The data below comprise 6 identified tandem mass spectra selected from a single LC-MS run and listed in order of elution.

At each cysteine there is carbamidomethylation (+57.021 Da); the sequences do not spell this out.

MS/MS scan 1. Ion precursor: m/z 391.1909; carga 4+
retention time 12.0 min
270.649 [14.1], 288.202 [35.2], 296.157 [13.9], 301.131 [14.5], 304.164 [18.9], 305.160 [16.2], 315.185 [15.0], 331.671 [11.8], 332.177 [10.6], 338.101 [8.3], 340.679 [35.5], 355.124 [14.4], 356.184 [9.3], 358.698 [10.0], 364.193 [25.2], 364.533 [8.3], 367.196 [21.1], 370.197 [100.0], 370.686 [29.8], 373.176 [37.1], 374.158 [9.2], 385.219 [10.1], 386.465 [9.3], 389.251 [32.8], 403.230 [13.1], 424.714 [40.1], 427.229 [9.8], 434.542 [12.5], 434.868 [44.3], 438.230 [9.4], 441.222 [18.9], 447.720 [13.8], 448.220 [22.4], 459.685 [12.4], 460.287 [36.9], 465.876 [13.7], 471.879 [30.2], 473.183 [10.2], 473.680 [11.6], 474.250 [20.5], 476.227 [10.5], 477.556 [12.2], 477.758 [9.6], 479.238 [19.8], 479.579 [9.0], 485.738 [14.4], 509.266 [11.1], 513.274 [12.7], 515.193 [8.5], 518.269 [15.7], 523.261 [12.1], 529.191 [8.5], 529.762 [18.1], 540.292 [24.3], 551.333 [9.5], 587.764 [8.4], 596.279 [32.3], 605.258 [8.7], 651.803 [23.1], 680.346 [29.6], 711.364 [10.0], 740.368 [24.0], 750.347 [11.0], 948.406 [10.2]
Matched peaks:
y5: 551.333
y6 +C: 711.364
y6++: 356.184
y7++ +H: 424.714
y8++ +V: 474.250
y10++ +DE: 596.279
y9-H2O++: 529.762
y10-NH3++: 587.764
y11-NH3++: 651.803
Proposed peptides:
  LEQDEVHCGHLPK 90%

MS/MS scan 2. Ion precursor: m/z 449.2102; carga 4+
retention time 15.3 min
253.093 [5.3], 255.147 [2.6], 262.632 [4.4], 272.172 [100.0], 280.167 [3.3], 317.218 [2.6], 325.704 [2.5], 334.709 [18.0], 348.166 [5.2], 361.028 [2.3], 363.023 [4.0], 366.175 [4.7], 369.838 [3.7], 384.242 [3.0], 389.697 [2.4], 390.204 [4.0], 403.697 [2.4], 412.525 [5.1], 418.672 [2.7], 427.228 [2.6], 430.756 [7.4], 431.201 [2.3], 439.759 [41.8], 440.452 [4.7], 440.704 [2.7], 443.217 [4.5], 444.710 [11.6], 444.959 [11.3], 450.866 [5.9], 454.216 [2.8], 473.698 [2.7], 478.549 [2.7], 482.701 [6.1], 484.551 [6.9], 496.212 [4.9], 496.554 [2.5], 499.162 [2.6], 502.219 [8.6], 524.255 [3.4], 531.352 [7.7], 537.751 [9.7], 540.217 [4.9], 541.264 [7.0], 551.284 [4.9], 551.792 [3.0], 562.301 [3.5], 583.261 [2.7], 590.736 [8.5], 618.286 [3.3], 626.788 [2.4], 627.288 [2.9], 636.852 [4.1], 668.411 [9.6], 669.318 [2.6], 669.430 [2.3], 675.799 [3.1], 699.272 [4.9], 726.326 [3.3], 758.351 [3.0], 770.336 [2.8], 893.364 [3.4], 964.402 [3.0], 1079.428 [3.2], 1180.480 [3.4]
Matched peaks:
y2 +PR: 272.172
y4 +HD: 524.255
y4++: 262.632
y6 +MD: 770.336
y9+++ +HTV: 369.838
y11++ +AG: 618.286
y11+++: 412.525
y12++ +D: 675.799
y12+++: 450.866
y13++ +T: 726.326
y13+++: 484.551
y2-NH3: 255.147
b5-H2O: 541.264
b7-H2O: 669.318
b8-H2O++: 403.697
b9-H2O++: 454.216
b12-H2O++: 626.788
b12-NH3++: 627.288
precursor-H2O++++: 444.710
precursor-NH3++++: 444.959
internal DH: 253.093
internal MDHD: 499.162
Proposed peptides:
  QTLTDAGHTVMDHDPR 90%

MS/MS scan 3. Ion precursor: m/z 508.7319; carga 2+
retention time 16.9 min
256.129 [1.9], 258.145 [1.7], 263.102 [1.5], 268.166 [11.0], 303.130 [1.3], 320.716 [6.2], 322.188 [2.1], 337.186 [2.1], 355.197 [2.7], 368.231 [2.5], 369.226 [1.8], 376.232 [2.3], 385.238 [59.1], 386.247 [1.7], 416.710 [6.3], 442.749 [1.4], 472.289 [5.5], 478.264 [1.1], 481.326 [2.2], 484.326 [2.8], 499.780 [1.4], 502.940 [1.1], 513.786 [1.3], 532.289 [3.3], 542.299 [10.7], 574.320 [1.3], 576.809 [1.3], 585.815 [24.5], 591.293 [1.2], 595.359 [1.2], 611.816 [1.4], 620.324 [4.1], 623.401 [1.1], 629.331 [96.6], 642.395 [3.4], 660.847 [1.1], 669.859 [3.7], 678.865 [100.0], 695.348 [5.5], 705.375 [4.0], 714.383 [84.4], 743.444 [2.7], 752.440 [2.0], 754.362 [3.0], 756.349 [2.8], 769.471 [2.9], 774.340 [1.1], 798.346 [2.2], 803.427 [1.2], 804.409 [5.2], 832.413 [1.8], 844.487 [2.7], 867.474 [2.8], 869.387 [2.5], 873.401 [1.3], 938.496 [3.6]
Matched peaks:
y5: 591.293
y6 +Y: 754.362
y7 +D: 869.387
b2 +FD: 263.102
y2-H2O: 258.145
Proposed peptides:
  FDYTVDEK 90%

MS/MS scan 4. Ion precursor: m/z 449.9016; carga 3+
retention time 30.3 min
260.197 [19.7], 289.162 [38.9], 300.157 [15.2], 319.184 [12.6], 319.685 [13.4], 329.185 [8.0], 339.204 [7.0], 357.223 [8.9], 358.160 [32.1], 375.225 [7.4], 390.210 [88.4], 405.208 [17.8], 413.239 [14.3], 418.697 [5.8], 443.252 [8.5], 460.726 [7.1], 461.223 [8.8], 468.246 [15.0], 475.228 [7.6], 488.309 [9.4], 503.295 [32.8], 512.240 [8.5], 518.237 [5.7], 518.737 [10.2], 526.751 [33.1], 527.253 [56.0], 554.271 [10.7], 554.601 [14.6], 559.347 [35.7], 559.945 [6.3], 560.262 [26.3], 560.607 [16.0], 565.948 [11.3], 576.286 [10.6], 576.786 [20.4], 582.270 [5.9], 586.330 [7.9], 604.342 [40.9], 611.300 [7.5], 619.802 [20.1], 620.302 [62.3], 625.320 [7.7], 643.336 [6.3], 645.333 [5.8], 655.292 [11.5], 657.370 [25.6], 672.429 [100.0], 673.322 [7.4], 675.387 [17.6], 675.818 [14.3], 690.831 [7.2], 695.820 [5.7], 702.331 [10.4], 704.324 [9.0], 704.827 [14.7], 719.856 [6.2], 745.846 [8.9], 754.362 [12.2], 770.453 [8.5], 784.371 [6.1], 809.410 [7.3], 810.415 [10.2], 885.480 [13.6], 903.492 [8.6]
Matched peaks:
y3 +GGR: 289.162
y4 +T: 390.210
y5 +L: 503.295
y6 +T: 604.342
y7 +A: 675.387
y9 +DI: 903.492
b6: 673.322
y6-H2O: 586.330
y7-H2O: 657.370
y7-H2O++: 329.185
y8-H2O: 770.453
y9-H2O: 885.480
a6: 645.333
internal DIA: 300.157
internal LED: 358.160
Proposed peptides:
  AMLEDIATLTGGR 99%
Probably mixed in: DILALDLK (2+), giving y2 260.197, y3 375.225, b4 413.239, y4 488.309, y5 559.347, y6 672.429

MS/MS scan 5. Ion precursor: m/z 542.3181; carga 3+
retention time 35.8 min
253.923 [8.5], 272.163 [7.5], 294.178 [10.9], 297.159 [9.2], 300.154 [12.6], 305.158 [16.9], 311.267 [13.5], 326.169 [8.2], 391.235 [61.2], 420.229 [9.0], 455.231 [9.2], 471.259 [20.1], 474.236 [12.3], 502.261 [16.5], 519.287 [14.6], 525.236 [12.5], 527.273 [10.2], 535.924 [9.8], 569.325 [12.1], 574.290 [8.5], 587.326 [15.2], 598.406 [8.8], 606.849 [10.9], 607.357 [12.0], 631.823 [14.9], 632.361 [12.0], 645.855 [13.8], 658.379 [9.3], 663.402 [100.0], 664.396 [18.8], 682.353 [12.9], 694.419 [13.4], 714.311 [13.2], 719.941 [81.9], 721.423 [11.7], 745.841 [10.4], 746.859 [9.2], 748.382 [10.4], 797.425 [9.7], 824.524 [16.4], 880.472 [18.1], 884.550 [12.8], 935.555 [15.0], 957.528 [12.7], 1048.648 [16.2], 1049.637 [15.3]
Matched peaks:
y2 +FK: 294.178
y3 +P: 391.235
y4 +Q: 519.287
y5 +I: 632.361
y8 +PDL: 957.528
y10++ +RV: 606.849
y11++ +L: 663.402
y12++ +L: 719.941
b3 +DAL: 300.154
b5 +LR: 569.325
b8 +VPD: 880.472
y4-NH3: 502.261
a3: 272.163
internal PDL: 326.169
Proposed peptides:
  DALLRVPDLIQPFK 99%

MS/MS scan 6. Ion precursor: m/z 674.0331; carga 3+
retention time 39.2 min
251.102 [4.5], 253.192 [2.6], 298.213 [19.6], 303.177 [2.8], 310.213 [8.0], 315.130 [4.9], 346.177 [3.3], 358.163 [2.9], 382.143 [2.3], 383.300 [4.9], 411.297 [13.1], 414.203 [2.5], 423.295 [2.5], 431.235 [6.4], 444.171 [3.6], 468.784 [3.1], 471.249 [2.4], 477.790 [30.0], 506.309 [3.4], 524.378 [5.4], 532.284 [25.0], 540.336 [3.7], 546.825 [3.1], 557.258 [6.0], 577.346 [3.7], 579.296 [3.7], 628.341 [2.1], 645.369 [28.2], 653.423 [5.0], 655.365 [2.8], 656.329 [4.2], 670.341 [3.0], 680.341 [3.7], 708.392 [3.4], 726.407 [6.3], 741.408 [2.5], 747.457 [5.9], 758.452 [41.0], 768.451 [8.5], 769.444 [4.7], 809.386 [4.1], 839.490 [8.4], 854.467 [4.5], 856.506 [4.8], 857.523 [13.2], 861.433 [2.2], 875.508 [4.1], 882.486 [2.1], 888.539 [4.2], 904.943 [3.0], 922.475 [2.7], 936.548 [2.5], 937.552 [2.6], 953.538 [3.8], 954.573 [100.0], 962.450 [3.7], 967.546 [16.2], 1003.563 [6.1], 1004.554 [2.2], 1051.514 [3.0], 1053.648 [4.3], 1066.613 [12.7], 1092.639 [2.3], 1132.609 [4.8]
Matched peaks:
y4: 506.309
y5 +A: 577.346
y7 +GL: 747.457
y8 +Q: 875.508
y9 +Q: 1003.563
y13++: 708.392
b2 +YS: 251.102
b3-H2O: 346.177
Proposed peptides:
  YSIIGAPDTVQQGLAAFIR 90%
Probably mixed in: LALILEDAQVPVLLTQQR (3+), giving b3 298.213, y2 303.177, b4 411.297, y3 431.235, b5 524.378, y4 532.284, y5 645.369, b6 653.423, y6 758.452, b7 768.451, b8 839.490, y7 857.523, y8 954.573, b9 967.546, y9 1053.648, b10 1066.613

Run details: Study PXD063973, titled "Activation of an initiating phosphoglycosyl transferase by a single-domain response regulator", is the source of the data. Sample source (organism): Myxococcus xanthus DK 1622. Experimental condition: strain: DK1622 background; material: cells. Digestion: trypsin. Run on Orbitrap Exploris 480, fragmented with HCD.